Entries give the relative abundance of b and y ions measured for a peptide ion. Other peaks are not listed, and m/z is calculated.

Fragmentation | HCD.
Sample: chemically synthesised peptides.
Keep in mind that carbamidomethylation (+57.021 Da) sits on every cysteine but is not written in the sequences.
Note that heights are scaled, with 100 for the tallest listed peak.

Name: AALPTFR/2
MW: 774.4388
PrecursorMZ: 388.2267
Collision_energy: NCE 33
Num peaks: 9
143.0815 15 b2+
175.1190 18 y1+
256.1656 2 b3+
260.6476 22 y4++
322.1874 7 y2+
423.2350 22 y3+
520.2878 100 y4+
633.3719 11 y5+
704.4090 3 y6+

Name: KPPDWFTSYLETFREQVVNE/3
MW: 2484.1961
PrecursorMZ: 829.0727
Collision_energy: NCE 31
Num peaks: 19
148.0604 27 y1+
226.1550 9 b2+
262.1034 100 y2+
361.1718 19 y3+
438.2347 16 b4+
771.3824 8 b6+
872.4301 6 b7+
873.4424 10 y7+
884.9383 9 b14++
949.4596 25 b15++
959.4622 12 b8+
1013.4889 65 b16++
1063.0231 77 b17++
1112.5573 61 b18++
1121.5586 12 y9+
1122.5255 24 b9+
1169.5787 12 b19++
1235.6095 6 b10+
1250.6012 7 y10+

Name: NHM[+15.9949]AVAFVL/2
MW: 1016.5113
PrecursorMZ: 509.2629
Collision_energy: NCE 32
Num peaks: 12
132.1019 22 y1+
231.1703 22 y2+
252.1091 14 b2+
285.1287 6 b5++
320.6472 6 b6++
394.1814 2 b7++
399.1445 13 b3+
470.1816 20 b4+
569.2501 37 b5+
640.2872 100 b6+
787.3556 64 b7+
886.4240 5 b8+

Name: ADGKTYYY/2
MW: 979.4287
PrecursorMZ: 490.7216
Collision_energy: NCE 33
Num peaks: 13
182.0812 100 y1+
187.0713 24 b2+
237.1214 11 b5++
244.0928 1 b3+
345.1445 23 y2+
372.1878 7 b4+
473.2354 10 b5+
508.2078 2 y3+
636.2988 33 b6+
737.3505 4 y5+
794.3719 18 y6+
799.3621 14 b7+
909.3989 10 y7+

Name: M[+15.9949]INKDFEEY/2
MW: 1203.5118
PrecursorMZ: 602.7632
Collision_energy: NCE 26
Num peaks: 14
182.0812 100 y1+
261.1267 17 b2+
311.1237 15 y2+
375.1697 8 b3+
383.1836 3 b6++
440.1664 3 y3+
447.7049 34 b7++
512.2262 44 b8++
618.2916 17 b5+
765.3600 34 b6+
894.4026 100 b7+
944.3996 33 y7+
1023.4452 76 b8+
1057.4836 4 y8+

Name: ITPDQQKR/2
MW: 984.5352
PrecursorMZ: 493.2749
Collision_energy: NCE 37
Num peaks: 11
175.1190 100 y1+
215.1390 22 b2+
303.2139 5 y2+
337.6826 6 y5++
386.2090 86 y6++
431.2725 8 y3+
436.7329 20 y7++
559.3311 47 y4+
674.3580 47 y5+
771.4108 100 y6+
872.4584 6 y7+

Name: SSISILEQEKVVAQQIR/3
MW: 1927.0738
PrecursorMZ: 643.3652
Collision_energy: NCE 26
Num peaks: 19
175.0713 8 b2+
175.1190 3 y1+
288.1554 3 b3+
375.1874 5 b4+
488.2715 3 b5+
544.3202 6 y4+
599.8488 5 y10++
615.3573 17 y5+
664.3701 17 y11++
714.4257 12 y6+
720.9121 47 y12++
777.4541 27 y13++
813.4941 5 y7+
820.9702 100 y14++
858.4567 5 b8+
877.5121 23 y15++
921.0282 3 y16++
941.5891 3 y8+
1214.6627 5 b11+